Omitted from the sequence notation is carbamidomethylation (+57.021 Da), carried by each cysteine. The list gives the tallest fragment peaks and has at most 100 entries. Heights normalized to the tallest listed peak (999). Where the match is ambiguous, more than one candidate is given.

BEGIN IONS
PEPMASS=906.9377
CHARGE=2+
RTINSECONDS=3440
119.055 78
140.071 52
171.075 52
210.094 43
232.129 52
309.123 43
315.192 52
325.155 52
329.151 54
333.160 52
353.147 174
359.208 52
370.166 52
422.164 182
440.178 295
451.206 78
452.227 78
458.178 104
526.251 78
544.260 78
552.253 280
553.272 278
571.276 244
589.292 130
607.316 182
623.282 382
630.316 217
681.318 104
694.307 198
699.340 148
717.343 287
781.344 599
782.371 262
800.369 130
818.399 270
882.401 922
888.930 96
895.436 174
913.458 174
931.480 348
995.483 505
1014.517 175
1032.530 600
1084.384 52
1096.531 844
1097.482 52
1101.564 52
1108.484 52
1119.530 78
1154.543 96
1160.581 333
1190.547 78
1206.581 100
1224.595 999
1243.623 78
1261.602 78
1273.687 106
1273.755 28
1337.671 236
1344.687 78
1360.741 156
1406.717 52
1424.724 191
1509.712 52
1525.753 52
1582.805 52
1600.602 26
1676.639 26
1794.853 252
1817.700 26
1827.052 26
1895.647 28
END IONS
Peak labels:
- y_3, 451.206
- y_4, 552.253
- y_5, 623.282
- y_6, 694.307
- y_7, 781.344
- y_8, 882.401
- y_9, 995.483
- y_10, 1096.531
- y_11, 1224.595
- y_12, 1337.671
- y_13, 1424.724
- y_14, 1525.753
- y_15, 1582.805
- b_6, 589.292
- b_7, 717.343
- b_8, 818.399
- b_9, 931.480
- b_10, 1032.530
- b_15, 1509.712
- y_11-18, 1206.581
- y_12-64, 1273.687
- y_13-18, 1406.717
- b_6-18, 571.276
- b_7-18, 699.340
- b_8-18, 800.369
- b_9-18, 913.458
- b_10-18, 1014.517
- b_11-18, 1101.564
- b_13-18, 1243.623
- b_14-18, 1344.687
Best match: ETGTSLQTLTSAATM[Oxidation]ER
Confidence in the match: 99%
Mods: oxidation on M15
Elemental formula: C72H125N21O31S
Explained intensity: 66%
Backbone bonds with an ion: 14 of 16
Measured neutral mass: 1811.861 Da
Order taken from the database: E1-T2, E16-R17

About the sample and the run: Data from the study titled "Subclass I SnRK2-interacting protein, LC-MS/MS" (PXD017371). Organism(s): Arabidopsis thaliana. Digest: trypsin. Instrument = TripleTOF 5600.